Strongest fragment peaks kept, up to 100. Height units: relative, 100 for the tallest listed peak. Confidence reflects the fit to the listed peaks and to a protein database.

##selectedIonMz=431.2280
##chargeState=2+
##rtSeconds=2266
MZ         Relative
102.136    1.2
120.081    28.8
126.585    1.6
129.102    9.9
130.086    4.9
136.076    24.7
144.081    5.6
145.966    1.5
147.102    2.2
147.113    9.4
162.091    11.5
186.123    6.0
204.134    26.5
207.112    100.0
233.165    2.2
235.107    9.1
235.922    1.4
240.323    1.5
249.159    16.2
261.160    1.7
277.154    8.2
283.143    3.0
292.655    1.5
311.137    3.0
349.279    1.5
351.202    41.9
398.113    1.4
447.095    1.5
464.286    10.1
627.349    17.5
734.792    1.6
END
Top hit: SFYIFGK (99%)
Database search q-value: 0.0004
Source protein: Saxitoxin and tetrodotoxin-binding protein 1 (LOC106611802, A0A1S3SU51)
Taxon: Salmo salar
Assignments: imm. F = 120.081; y1-H2O = 129.102; y1-NH3 = 130.086; imm. Y = 136.076; y1 = 147.113; y2-H2O = 186.123; y2 = 204.134; a2 = 207.112; int(IF-CO) = 233.165; b2 = 235.107; int(YI-CO) = 249.159; int(IF) = 261.160; int(YI) = 277.154; int(FY-CO) = 283.143; int(FY) = 311.137; y3 = 351.202; y4 = 464.286; y5 = 627.349

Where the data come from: Sample origin: Salmo salar. Recorded for this sample: material: blood serum. The peptides result from digestion with trypsin. Fragmentation was carried out by HCD, with Q Exactive as the instrument.